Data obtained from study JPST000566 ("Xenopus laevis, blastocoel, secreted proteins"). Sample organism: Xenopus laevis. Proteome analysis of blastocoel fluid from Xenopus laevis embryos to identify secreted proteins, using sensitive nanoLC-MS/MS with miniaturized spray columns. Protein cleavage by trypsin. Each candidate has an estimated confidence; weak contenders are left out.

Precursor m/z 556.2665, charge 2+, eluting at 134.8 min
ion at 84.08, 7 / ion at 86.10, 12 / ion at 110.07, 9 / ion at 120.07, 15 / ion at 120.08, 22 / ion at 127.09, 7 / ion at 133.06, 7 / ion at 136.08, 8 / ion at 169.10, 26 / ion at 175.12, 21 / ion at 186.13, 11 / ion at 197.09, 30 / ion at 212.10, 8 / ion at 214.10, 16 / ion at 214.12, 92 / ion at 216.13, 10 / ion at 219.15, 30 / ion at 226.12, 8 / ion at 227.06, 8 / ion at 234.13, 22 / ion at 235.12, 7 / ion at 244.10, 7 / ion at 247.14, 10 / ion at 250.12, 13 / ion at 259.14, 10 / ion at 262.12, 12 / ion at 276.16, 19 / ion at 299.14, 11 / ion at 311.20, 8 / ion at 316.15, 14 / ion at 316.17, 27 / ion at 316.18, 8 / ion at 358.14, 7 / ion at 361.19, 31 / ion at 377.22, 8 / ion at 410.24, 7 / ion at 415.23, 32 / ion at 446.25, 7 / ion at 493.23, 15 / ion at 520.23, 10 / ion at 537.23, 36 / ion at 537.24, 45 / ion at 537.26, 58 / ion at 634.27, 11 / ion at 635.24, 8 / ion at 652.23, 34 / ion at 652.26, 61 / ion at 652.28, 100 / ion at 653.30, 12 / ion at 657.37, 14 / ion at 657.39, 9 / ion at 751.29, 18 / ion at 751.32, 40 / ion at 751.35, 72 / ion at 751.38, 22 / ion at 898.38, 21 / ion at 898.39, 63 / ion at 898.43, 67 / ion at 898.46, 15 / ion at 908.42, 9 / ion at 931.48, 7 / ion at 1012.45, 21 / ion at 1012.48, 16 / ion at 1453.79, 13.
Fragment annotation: 120.08 Imm-F | 175.12 y1 | 186.13 a2 | 197.09 b2-NH3 | 214.12 b2 | 234.13 internal-NF-CO | 259.14 y2-NH3 | 262.12 internal-NF | 276.16 y2 | 361.19 b3 | 377.22 y3 | 520.23 y4-NH3 | 537.24 y4 | 634.27 y5-H2O | 635.24 y5-NH3 | 652.28 y5 | 751.35 y6 | 898.39 y7 | 1012.45 y8
Sequence: VNFVDC[Carbamidomethyl]TTR (very high)
Calculated monoisotopic mass: 1110.5128 Da
Error: +5.1 ppm
Share of listed intensity explained: 43%
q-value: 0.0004